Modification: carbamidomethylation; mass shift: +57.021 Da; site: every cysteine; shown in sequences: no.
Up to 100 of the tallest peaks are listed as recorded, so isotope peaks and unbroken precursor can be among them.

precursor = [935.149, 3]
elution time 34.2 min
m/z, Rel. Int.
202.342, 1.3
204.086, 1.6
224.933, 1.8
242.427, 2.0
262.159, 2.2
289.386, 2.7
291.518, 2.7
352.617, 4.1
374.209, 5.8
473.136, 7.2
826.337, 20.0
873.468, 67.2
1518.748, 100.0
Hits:
1. LAVTVAAAGGSGGATTPSTGTTTPTTGTTAPK: weak
Neutral mass: 2802.425 Da
Peak identities: 873.468 y9; 1518.748 y16

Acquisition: The protease here was trypsin. Instrument = Q Exactive.